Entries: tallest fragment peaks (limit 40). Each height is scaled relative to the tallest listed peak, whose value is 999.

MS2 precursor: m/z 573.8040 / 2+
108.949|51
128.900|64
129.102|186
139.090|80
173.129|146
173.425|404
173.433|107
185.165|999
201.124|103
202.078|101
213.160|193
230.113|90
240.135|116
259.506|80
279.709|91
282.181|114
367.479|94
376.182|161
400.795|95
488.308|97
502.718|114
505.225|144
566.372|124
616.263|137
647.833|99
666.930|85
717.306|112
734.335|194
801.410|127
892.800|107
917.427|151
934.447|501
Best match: LVSLTQEKND (0.85)
Chemical formula: C48H83N13O19 | Theoretical neutral mass: 1145.5928 Da | Error: +0.5 ppm | Bond coverage: 4 of 9 | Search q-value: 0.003 | Observed mass: 1145.593 Da | Termini: one end was not made by the enzyme
Fragment matches: {"internal SL-CO": 173.129, "a2": 185.165, "internal SL": 201.124, "b2": 213.160, "internal TQ": 230.113, "b3-H2O": 282.181, "y3": 376.182, "y4": 505.225, "y5-NH3": 616.263, "y6-NH3": 717.306, "y6": 734.335, "y8-NH3": 917.427, "y8": 934.447}

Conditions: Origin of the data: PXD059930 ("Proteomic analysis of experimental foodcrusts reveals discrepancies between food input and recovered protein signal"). For digestion, trypsin was used. Acquisition details: instrument Orbitrap Fusion, fragmentation HCD.